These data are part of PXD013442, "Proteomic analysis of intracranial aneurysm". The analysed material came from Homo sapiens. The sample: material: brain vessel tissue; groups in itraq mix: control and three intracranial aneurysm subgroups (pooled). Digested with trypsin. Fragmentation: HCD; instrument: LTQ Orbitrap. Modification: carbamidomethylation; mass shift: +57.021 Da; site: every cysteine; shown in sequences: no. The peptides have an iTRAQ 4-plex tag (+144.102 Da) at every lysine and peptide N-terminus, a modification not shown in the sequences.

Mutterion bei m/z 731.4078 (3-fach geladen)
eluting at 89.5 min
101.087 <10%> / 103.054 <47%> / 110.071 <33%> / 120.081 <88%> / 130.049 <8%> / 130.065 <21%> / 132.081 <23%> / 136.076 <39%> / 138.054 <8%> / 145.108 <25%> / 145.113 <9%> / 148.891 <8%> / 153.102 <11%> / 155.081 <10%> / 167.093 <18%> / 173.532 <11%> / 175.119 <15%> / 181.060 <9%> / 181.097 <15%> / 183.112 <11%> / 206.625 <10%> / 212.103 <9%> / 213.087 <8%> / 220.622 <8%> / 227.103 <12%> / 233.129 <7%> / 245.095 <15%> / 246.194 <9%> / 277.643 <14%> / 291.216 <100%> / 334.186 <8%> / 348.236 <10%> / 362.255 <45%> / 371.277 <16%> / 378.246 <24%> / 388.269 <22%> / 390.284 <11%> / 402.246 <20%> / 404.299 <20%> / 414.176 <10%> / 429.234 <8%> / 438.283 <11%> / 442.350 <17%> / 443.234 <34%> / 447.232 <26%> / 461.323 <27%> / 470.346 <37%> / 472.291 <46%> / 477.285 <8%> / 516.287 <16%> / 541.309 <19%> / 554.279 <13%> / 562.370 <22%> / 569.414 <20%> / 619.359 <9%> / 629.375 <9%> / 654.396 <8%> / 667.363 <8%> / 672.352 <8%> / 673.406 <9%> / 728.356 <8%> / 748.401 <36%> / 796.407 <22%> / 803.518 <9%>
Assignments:
110.071 immonium H
120.081 immonium F
291.216 y1
362.255 y2
414.176 FEH internal
443.234 b6 2+
461.323 y3
472.291 b3
562.370 y4
619.359 b4
673.406 y5-NH3
748.401 b5
803.518 y6
Top hit: VLDFEHFLPM(ox)LQTVAK [99%]
Theoretical neutral mass: 2191.1955 Da
Precursor mass error: +2.8 ppm
Share of listed intensity explained: 38%
Bond coverage: 9 of 15
Order not fixed by the main ion series: V1-D3, F7-M10, L11-Q12